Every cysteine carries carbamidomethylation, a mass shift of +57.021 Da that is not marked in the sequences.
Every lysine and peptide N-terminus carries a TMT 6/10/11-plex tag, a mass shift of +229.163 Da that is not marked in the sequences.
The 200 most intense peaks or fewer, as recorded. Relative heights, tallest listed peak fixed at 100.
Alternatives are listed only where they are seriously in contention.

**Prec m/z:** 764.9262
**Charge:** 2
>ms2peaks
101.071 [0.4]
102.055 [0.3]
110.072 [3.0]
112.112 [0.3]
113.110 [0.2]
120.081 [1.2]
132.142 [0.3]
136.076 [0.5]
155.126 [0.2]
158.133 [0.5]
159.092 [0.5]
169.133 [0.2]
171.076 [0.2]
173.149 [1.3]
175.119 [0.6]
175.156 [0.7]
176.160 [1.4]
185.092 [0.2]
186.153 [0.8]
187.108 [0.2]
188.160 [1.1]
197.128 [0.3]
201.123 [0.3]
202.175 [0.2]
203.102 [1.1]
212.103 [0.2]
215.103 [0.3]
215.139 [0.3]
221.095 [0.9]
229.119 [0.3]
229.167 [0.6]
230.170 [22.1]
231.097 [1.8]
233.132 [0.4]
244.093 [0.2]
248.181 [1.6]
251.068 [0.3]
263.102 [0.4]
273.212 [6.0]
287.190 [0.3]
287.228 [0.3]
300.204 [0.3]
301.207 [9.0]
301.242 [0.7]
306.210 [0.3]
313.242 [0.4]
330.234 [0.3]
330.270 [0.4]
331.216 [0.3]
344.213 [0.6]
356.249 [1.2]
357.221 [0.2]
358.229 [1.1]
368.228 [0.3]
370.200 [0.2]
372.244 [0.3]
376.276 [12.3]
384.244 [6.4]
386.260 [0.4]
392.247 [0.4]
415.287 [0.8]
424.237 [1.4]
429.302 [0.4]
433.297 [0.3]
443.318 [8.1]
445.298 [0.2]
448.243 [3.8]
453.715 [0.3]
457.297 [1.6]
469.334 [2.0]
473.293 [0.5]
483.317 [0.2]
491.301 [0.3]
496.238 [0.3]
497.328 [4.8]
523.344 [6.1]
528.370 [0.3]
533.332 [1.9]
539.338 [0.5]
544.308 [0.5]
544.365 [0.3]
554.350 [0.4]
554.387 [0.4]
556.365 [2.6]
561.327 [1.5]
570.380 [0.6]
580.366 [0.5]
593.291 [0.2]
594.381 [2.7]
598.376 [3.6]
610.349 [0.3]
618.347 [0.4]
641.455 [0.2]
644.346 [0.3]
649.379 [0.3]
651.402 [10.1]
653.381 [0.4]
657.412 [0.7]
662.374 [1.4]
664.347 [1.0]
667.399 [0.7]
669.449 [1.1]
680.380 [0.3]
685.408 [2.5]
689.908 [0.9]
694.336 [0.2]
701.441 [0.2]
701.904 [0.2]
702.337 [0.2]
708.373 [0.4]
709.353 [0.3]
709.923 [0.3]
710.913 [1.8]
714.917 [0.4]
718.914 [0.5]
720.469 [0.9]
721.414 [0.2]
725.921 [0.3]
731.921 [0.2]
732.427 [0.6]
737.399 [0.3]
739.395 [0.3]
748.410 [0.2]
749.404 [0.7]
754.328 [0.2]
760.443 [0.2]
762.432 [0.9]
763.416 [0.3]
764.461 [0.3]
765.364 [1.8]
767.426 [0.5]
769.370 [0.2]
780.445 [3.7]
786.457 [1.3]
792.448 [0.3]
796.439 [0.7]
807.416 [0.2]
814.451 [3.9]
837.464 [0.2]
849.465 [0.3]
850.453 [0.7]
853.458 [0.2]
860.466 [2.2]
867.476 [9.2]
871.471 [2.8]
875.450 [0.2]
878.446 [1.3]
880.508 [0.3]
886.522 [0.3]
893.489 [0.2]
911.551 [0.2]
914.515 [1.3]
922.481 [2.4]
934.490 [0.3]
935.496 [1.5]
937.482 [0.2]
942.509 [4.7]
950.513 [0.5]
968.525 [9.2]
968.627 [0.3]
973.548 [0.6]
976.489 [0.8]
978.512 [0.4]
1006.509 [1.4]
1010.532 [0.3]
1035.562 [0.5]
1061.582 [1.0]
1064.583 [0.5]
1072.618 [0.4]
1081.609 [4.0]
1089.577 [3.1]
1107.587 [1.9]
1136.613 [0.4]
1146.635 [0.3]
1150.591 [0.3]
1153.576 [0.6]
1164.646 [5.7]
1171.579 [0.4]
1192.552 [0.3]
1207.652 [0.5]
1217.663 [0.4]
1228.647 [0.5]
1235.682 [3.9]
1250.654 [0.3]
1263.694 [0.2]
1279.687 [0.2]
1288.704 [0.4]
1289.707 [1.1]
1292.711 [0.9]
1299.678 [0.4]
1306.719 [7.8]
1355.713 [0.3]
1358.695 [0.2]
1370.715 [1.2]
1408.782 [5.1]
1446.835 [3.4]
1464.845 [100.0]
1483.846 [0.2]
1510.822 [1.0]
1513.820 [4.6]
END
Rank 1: AM(+15.99)ITSEGAFK
Confidence: almost certain
Runners-up: -
Mods: oxidation on M2; Calculated monoisotopic mass: 1527.8373 Da; Explained intensity: 40%; Backbone bonds with an ion: 9 of 9; Measured neutral mass: 1527.838 Da
Fragment assignments:
- 102.055: imm. E
- 120.081: imm. F
- 230.170: cleaved tag
- 273.212: a1
- 301.207: b1
- 376.276: y1
- 384.244: b2-CH4SO
- 448.243: b2
- 497.328: b3-CH4SO
- 523.344: y2
- 533.332: a3
- 561.327: b3
- 594.381: y3
- 598.376: b4-CH4SO
- 651.402: y4
- 662.374: b4
- 685.408: b5-CH4SO
- 721.414: a5
- 749.404: b5
- 762.432: y5-H2O
- 780.445: y5
- 814.451: b6-CH4SO
- 849.465: y6-H2O
- 850.453: y6-NH3
- 867.476: y6
- 871.471: b7-CH4SO
- 878.446: b6
- 942.509: b8-CH4SO
- 950.513: y7-H2O
- 968.525: y7
- 978.512: a8
- 1006.509: b8
- 1064.583: y8-NH3
- 1081.609: y8
- 1089.577: b9-CH4SO
- 1153.576: b9
- 1164.646: y9-CH4SO
- 1228.647: y9

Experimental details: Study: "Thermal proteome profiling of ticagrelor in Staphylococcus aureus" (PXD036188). The specimen is from Staphylococcus aureus. The sample: tmt mix: ticagrelor doses and temperatures (2D thermal proteome profiling). The sample was digested using trypsin. The instrument used was Q Exactive.